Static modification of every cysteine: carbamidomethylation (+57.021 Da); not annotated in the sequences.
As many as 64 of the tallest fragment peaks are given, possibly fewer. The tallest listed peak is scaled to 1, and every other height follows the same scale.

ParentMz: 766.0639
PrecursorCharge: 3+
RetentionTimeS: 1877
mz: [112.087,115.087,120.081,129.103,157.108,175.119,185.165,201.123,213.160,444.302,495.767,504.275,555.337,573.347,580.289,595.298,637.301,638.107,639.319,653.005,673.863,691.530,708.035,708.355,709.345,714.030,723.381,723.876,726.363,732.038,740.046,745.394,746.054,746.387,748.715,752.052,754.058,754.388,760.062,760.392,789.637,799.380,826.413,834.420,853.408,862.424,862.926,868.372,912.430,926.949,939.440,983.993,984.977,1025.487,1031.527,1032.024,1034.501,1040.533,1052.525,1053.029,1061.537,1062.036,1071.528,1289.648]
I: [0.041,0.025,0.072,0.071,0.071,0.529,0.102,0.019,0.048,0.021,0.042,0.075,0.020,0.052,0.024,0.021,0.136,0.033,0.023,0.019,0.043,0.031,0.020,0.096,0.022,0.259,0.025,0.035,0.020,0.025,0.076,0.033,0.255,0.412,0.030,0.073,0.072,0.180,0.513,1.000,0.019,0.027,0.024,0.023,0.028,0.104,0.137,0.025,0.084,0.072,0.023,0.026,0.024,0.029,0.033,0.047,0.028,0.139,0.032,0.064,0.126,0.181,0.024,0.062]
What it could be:
  LVEAIRTNYNDRYDEIRR (prob. 90%)
Modified residues: none
Molecular formula: C98H158N32O32
Precursor error: -0.9 ppm
Bond coverage: 6 of 17
Neutral mass: 2295.170 Da
Stretches of unproven order: L1-V2, E3-D11, Y13-D14, I16-R17
Assignments:
112.087  immonium R-NH3
157.108  y1-H2O
175.119  y1
185.165  a2
213.160  b2
444.302  y3
504.275  y7 2+
555.337  y4-H2O
573.347  y4
723.381  b12 2+
723.876  b12 2+ isotope
760.062  precursor-H2O 3+
760.392  precursor-NH3 3+
799.380  y12-NH3 2+
834.420  y6-NH3
862.424  b14 2+
862.926  b14 2+ isotope
926.949  b15 2+
1052.525  b17-H2O 2+
1053.029  b17-NH3 2+
1061.537  b17 2+
1062.036  b17 2+ isotope
1289.648  b11

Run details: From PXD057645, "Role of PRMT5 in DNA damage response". This one is from Homo sapiens. enzyme=trypsin. The peptide ions were fragmented by HCD; the mass spectrometer was Orbitrap Exploris 240.